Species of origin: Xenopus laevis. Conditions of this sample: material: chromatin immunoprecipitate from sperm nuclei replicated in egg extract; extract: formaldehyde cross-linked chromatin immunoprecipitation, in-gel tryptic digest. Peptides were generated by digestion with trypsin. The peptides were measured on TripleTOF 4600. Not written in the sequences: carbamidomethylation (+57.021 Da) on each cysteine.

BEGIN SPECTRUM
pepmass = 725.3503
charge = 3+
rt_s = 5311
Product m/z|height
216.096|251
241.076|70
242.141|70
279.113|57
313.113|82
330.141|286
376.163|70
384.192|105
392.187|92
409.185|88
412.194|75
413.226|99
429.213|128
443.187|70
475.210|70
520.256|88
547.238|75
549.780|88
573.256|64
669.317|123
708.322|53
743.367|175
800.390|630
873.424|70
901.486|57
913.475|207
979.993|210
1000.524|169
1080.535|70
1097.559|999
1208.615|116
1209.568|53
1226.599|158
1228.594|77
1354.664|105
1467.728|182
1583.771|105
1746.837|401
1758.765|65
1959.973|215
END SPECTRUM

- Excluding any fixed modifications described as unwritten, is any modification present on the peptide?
  None to report.

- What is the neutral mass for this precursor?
  2173.029 Da, obtained as 3 × (m/z − 1.00728).

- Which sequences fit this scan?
  - SQNVYDLQEPSIGGICHTR (confident)

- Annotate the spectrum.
  1097.559 (y(10)+); 800.390 (y(7)+); 330.141 (b(3)+); 216.096 (b(2)+); 979.993 (y(17)++); 913.475 (y(8)+); 1467.728 (y(13)+); 743.367 (y(6)+); 1226.599 (y(11)+); 429.213 (b(4)+); 669.317 (y(5)-NH3+); 1354.664 (y(12)+); 1583.771 (b(15)-H2O+); 413.226 (y(3)+); 392.187 (y(7)-NH3++); 313.113 (b(3)-NH3+); 873.424 (y(15)++); 1080.535 (y(10)-NH3+); 573.256 (y(4)+); 1209.568 (y(11)-NH3+)